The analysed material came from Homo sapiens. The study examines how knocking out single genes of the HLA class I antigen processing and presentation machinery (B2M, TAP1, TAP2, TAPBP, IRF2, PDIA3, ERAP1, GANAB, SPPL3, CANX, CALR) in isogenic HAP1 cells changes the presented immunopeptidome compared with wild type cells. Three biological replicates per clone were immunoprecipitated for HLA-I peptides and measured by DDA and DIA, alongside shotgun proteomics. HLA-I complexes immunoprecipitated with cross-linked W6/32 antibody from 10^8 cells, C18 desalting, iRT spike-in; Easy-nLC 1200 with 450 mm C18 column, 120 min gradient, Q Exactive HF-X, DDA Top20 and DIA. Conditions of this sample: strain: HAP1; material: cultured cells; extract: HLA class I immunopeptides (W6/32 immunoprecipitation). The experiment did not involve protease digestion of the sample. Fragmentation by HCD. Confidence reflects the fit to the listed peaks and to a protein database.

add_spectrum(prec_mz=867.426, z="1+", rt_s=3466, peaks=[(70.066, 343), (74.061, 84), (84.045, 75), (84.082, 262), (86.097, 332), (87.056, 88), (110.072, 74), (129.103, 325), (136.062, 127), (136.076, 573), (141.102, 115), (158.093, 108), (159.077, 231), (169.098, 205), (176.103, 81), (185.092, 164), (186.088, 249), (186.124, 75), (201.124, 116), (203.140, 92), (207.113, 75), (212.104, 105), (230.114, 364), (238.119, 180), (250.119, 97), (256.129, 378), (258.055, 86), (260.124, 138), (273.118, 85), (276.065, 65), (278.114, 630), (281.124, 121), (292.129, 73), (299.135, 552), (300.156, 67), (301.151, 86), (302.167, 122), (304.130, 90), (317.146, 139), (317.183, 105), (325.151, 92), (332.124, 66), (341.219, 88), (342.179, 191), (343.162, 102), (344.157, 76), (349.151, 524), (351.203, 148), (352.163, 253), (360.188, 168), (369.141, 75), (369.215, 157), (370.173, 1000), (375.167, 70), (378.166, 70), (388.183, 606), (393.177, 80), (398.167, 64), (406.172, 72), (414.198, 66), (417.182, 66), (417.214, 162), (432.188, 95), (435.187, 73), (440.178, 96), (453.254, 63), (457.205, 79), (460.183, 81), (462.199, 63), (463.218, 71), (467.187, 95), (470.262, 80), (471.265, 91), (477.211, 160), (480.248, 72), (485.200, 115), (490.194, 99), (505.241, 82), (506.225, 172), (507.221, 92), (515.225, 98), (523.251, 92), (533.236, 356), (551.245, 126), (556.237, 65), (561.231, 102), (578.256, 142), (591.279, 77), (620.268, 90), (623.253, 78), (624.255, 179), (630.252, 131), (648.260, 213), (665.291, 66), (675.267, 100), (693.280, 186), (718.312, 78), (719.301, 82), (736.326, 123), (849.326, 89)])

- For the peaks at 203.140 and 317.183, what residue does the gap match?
  Observed difference: 114.043. Matching residue: asparagine (N). Residue mass: 114.043.

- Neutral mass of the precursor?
  866.419 Da, found by subtracting 1.00728 from the m/z and multiplying the difference by 1.

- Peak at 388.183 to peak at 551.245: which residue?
  Delta = 163.062; match: tyrosine (Y) (residue mass 163.063).

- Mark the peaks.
  y2 +AL 203.140 | y3 +N 317.183 | y4 +Y 480.248 | b2 +SA 159.077 | b3 +T 260.124 | b4 +G 317.146 | b5 +A 388.183 | b6 +Y 551.245 | b7 +N 665.291 | b8 +A 736.326 | y4-NH3 463.218 | y6-NH3 591.279 | b4-H2O 299.135 | b5-H2O 370.173 | b6-H2O 533.236 | b7-NH3 648.260 | b8-H2O 718.312 | b8-NH3 719.301 | a5 360.188 | a6 523.251 | internal ATG-H2O 212.104 | internal ATG 230.114 | internal GAY 292.129 | internal ATGA 301.151 | internal AYN 349.151 | internal TGAY 393.177 | internal GAYN 406.172 | Imm-T 74.061 | Imm-L/I 86.097 | Imm-N 87.056 | Imm-Y 136.076

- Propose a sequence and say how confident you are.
  SATGAYNAL, 98%